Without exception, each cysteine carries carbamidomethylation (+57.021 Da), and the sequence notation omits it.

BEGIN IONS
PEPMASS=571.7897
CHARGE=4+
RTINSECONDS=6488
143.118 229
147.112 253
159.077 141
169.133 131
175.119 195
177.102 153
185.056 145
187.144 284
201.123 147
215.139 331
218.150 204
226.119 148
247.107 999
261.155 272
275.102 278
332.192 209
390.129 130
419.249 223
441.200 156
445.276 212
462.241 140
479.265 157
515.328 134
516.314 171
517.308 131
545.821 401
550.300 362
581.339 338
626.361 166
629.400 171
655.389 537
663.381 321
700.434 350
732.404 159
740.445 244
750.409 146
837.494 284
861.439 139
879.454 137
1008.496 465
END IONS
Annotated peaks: 147.112 y1 | 261.155 y2 | 332.192 y3 | 445.276 y4 | 655.389 y11^2 | 740.445 y13^2 | 275.102 b2 | 390.129 b3 | 247.107 a2
Leading candidate: [Glu->pyro-Glu]-EYDDNGEGITIFRPLHLANK (confidence 0.35)

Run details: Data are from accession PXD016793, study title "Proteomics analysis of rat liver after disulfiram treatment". Sample from Rattus norvegicus. Conditions of this sample: strain: Sprague-Dawley; material: liver; treatment: none (standard diet alone); dose: 0 mg/kg body weight; medium: standard diet; time: 12 weeks. Protein cleavage by trypsin. Measured on Q Exactive (HCD).